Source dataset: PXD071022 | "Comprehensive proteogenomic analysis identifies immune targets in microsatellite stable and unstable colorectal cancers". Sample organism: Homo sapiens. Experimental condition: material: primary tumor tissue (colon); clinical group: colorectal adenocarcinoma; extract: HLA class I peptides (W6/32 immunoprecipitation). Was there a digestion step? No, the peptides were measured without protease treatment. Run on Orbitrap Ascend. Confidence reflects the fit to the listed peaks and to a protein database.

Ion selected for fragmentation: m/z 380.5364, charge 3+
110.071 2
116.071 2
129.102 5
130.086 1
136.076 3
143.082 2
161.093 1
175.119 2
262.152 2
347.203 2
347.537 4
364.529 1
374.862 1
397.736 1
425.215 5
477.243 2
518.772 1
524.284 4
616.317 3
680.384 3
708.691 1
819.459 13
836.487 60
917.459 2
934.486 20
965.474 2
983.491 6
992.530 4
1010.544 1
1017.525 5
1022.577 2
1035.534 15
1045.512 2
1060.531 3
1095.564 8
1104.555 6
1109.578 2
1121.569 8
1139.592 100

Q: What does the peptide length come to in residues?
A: 9 residues.

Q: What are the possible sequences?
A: STDRRVYSR
Match confidence: 99%

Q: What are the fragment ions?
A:
136.076,imm Y
161.093,a2
175.119,y1
262.152,y2
374.862,precursor-NH3 3+
425.215,y3
524.284,y4
616.317,b5
680.384,y5
819.459,y6-NH3
836.487,y6
934.486,y7-NH3
965.474,b8
1035.534,y8-NH3
1139.592,precursor

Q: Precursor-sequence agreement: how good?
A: Error in ppm: +2.7 (calculated m/z 380.5354).

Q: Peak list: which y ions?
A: y1, y2, y3, y4, y5 and y6.